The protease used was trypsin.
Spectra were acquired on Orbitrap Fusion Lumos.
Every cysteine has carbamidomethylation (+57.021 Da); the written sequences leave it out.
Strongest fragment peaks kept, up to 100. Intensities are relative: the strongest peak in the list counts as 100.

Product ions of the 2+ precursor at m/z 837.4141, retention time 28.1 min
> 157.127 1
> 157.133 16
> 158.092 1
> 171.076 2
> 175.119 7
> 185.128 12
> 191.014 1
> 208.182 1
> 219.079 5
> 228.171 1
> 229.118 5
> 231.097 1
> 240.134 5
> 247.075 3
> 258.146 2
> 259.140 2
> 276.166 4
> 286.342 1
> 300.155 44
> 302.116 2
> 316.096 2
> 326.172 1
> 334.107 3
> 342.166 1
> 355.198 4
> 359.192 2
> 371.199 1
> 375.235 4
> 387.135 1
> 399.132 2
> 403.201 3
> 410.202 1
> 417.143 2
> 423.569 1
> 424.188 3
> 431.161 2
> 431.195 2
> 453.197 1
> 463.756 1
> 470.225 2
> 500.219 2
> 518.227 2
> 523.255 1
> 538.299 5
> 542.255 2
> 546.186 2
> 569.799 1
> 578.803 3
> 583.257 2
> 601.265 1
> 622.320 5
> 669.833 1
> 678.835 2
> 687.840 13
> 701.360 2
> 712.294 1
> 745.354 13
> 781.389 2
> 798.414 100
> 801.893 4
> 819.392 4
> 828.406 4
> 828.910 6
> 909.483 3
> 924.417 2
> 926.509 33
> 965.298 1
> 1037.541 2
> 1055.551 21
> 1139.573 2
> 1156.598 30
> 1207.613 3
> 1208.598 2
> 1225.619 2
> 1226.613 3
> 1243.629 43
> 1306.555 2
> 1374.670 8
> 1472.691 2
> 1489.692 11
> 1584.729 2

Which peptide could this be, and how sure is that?
ALDMSTEKPYYVTR
Est. probability: 0.99

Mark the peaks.
- 157.133: a_2
- 158.092: y_1-17
- 175.119: y_1
- 185.128: b_2
- 219.079: internal-MS
- 229.118: internal-LD
- 231.097: internal-TE
- 240.134: internal-EK-18
- 247.075: internal-DM
- 258.146: internal-EK
- 259.140: y_2-17
- 276.166: y_2
- 300.155: b_3
- 316.096: internal-DMS-18
- 334.107: internal-DMS
- 355.198: internal-EKP
- 359.192: internal-TEK
- 375.235: y_3
- 403.201: a_4
- 424.188: internal-PYY
- 431.195: b_4
- 463.756: y_7(2+)
- 500.219: b_5-18
- 518.227: b_5
- 523.255: internal-PYYV
- 538.299: y_4
- 569.799: y_9-18(2+)
- 578.803: y_9(2+)
- 601.265: b_6-18
- 622.320: y_10(2+)
- 678.835: y_11-18(2+)
- 687.840: y_11(2+)
- 701.360: y_5
- 745.354: y_12(2+)
- 781.389: y_6-17
- 798.414: y_6
- 801.893: y_13(2+)
- 828.406: parent-18(2+)
- 828.910: parent-18(2+)+i
- 909.483: y_7-17
- 926.509: y_7
- 1037.541: y_8-18
- 1055.551: y_8
- 1139.573: y_9-17
- 1156.598: y_9
- 1225.619: y_10-18
- 1226.613: y_10-17
- 1243.629: y_10
- 1374.670: y_11
- 1489.692: y_12

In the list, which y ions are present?
y1, y2, y3, y4, y5, y6, y7, y8, y9, y10, y11, y12 and y13.